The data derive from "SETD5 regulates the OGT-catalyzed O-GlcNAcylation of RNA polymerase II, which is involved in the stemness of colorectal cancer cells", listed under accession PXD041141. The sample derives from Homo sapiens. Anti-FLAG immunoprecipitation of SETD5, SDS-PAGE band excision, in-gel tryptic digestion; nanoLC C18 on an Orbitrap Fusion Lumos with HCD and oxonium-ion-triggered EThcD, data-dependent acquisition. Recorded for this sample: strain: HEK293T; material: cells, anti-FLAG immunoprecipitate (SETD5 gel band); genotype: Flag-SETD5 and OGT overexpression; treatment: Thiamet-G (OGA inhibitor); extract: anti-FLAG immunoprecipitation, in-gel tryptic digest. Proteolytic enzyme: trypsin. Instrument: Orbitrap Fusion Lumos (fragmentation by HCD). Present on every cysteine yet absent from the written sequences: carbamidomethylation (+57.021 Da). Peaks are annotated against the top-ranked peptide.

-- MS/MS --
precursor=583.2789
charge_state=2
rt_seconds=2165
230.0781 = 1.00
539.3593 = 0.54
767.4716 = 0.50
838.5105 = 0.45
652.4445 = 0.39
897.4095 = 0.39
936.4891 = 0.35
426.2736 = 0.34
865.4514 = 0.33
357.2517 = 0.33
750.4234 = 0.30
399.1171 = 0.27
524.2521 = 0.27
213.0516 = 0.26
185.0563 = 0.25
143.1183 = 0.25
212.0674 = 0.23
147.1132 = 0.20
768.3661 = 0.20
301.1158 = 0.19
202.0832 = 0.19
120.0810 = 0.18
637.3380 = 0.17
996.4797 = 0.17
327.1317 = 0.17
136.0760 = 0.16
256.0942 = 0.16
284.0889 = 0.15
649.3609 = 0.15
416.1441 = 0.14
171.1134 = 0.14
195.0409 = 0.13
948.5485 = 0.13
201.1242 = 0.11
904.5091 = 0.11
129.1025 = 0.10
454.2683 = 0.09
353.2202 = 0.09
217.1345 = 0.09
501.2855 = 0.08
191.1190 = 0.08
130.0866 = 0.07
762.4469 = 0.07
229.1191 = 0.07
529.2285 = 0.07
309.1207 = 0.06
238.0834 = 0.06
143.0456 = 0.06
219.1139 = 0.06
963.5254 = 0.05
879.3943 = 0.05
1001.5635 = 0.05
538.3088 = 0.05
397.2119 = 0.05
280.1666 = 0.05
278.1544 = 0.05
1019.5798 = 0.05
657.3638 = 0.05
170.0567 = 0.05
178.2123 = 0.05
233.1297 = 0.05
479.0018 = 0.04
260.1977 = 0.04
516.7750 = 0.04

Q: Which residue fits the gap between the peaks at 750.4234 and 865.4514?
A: The residue mass of aspartate (D) is 115.0269, which matches the gap of 115.0280.

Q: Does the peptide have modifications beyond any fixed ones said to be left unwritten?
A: Modified: yes (phosphorylation on S7).

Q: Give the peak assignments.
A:
129.1025,y1-H2O
130.0866,y1-NH3
147.1132,y1
201.1242,DL-CO internal
202.0832,a2
212.0674,b2-H2O
213.0516,b2-NH3
229.1191,DL internal
230.0781,b2
260.1977,y2
284.0889,b3-NH3
301.1158,b3
357.2517,y3
399.1171,b4-NH3
416.1441,b4
426.2736,y4-H3PO4
524.2521,y4
529.2285,b5
539.3593,y5-H3PO4
637.3380,y5
652.4445,y6-H3PO4
750.4234,y6
767.4716,y7-H3PO4
838.5105,y8-H3PO4
865.4514,y7
936.4891,y8

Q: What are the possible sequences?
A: DNADLLS[Phospho]PLK
Reliability: very strong

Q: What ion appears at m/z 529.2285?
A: m/z 529.2285: b5, the first 5 residues (DNADL), charge 1+.

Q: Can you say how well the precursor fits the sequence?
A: The calculated value is m/z 583.2787, and the resulting error is +0.4 ppm.